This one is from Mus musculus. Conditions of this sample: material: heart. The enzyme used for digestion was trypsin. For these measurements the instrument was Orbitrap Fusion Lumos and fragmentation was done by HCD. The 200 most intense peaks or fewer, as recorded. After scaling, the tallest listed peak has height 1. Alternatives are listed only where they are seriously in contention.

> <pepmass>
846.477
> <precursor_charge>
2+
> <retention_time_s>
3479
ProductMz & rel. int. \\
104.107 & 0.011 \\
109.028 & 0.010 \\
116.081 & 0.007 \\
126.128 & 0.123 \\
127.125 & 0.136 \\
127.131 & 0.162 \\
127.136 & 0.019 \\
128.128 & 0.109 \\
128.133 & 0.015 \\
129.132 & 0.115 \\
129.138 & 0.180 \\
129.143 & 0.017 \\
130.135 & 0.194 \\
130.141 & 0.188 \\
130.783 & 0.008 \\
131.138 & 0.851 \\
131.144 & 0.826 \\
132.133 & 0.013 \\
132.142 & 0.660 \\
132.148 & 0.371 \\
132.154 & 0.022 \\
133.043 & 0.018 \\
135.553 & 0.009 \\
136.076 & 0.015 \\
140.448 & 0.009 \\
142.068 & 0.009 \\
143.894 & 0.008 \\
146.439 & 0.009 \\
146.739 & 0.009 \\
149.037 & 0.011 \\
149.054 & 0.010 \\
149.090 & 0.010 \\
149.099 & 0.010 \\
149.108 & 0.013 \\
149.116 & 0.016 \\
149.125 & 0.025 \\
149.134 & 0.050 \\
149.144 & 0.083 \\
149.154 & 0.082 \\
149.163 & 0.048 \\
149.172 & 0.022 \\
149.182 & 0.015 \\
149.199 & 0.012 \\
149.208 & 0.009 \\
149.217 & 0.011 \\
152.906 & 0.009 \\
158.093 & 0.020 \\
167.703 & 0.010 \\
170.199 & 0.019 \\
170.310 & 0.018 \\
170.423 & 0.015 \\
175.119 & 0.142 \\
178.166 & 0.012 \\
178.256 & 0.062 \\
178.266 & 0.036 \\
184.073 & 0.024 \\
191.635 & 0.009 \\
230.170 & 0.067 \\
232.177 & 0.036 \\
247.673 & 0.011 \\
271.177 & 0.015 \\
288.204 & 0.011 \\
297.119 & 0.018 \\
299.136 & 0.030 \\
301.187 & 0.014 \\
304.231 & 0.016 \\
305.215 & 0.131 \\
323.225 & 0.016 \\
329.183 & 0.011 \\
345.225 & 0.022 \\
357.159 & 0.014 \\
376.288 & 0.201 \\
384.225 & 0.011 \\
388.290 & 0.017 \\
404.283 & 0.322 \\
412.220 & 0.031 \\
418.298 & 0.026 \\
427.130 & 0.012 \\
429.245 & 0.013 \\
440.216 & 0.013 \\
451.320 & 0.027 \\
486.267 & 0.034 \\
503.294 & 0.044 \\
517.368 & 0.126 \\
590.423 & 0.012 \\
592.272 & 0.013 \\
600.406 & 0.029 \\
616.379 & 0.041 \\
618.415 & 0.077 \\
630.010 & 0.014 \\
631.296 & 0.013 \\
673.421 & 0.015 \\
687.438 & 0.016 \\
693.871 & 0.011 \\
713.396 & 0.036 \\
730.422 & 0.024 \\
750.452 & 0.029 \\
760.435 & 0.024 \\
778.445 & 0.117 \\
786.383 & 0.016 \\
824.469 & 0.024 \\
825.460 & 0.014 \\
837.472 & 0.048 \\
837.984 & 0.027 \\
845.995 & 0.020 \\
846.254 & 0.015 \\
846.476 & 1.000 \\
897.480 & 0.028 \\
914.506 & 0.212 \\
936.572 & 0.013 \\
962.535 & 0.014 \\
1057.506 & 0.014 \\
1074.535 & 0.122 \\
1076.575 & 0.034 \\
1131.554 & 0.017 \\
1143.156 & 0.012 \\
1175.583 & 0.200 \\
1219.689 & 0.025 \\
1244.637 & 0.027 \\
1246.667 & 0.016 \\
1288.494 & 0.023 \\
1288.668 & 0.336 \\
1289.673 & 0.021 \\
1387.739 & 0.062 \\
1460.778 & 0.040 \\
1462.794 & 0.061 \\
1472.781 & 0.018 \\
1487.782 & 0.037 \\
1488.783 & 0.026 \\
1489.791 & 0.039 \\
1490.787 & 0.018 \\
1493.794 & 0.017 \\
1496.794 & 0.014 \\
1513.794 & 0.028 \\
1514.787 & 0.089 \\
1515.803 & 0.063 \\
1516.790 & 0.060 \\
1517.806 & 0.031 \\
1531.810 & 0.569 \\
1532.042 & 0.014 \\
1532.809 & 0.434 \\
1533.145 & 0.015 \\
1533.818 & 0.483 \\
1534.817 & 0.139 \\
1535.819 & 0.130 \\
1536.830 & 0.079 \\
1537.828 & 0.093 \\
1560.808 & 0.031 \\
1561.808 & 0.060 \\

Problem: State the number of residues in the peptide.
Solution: Residues: 13.

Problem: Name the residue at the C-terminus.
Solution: R, arginine.

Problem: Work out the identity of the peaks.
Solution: 846.476 is precursor++, 131.138 is reporter, 131.144 is reporter, 132.142 is reporter, 132.148 is reporter, 1288.668 is y12+, 404.283 is b1+, 914.506 is y9+, 376.288 is a1+, 1175.583 is y11+, 130.135 is reporter, 130.141 is reporter, 129.138 is reporter, 127.131 is reporter, 175.119 is y1+, 127.125 is reporter, 305.215 is cleaved tag, 517.368 is b2+, 126.128 is reporter, 1074.535 is y10+, 778.445 is b4+, 129.132 is reporter, 128.128 is reporter, 618.415 is b3+, 837.472 is precursor-H2O++, 503.294 is y5+, 616.379 is y6+, 713.396 is y7-NH3+, 486.267 is y5-NH3+, 1076.575 is b7+, 412.220 is internal PSNL, 299.136 is internal PSN, 750.452 is a4+, 600.406 is b3-H2O+, 897.480 is y9-NH3+, 760.435 is b4-H2O+, 730.422 is y7+, 132.154 is reporter, 345.225 is y3+, 1289.673 is y12+ isotope, 158.093 is y1-NH3+, 127.136 is reporter, 133.043 is immonium C(cam), 129.143 is reporter, 128.133 is reporter, 271.177 is y2-NH3+, 962.535 is b6+, 1057.506 is y10-NH3+, 429.245 is y4-NH3+, 132.133 is reporter, 590.423 is a3+, 288.204 is y2+, 329.183 is internal LGTG

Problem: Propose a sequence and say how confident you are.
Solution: [TMTpro]-VLTC[Carbamidomethyl]PSNLGTGLR
Assignment confidence: almost certain